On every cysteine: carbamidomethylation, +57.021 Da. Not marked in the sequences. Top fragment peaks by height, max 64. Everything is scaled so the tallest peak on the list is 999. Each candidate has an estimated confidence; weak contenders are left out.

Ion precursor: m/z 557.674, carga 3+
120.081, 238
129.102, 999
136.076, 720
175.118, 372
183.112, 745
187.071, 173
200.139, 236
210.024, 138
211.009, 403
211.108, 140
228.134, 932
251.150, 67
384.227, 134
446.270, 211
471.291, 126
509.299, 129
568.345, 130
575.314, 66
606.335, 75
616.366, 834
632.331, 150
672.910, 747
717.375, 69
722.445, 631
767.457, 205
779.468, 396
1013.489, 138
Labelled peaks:
y1	175.118
y6	767.457
y6(2+)	384.227
y8(2+)	509.299
y10(2+)	616.366
y11(2+)	672.910
y12(2+)	722.445
y13(2+)	779.468
b2	228.134
b2-17	211.108
a2	200.139
internal LH	251.150
Candidate sequences:
#1 LNVITLHLPPLRER	99%
Modifications: none | Chemical formula: C76H131N23O19 | Explained intensity: 52% | Bond coverage: 7 of 13 | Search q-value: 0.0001 | Measured neutral mass: 1670.000 Da | Order not fixed by the main ion series: T5-L6, H7-L8, P9-E13

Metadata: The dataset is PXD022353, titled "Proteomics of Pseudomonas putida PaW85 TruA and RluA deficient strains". Sampled organism(s): Pseudomonas putida KT2440. The peptides come from proteins digested with trypsin. Measurements were performed with LTQ Orbitrap XL as the instrument.